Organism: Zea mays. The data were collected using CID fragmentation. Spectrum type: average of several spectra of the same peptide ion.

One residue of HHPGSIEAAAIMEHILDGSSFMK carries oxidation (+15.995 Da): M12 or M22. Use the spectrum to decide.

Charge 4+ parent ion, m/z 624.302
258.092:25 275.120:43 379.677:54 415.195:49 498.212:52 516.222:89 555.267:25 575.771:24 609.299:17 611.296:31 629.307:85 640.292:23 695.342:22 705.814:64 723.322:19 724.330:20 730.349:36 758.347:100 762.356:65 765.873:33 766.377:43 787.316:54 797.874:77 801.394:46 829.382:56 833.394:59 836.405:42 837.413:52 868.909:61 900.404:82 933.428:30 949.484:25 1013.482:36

ion(s): y10++ at 575.771, y7 at 787.316 and y9 at 1013.482 | fits: M22 | does not fit: M12. It sits on M22: HHPGSIEAAAIMEHILDGSSFM(+15.99)K.

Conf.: secure, 99%
Identified fragments: 758.347 is b7, 516.222 is b5, 629.307 is b6, 797.874 is b15++, 762.356 is y13++, 705.814 is y12++, 868.909 is y16++, 833.394 is y15++, 829.382 is b8, 379.677 is b7++, 787.316 is y7, 498.212 is b5-H2O, 415.195 is b8++, 801.394 is a8, 275.120 is b2, 836.405 is y8-CH4SO, 730.349 is a7, 1013.482 is y9, 611.296 is b6-H2O, 933.428 is y17++, 949.484 is y9-CH4SO, 555.267 is int PGSIEA, 575.771 is y10++, 640.292 is y11++, 723.322 is y7-CH4SO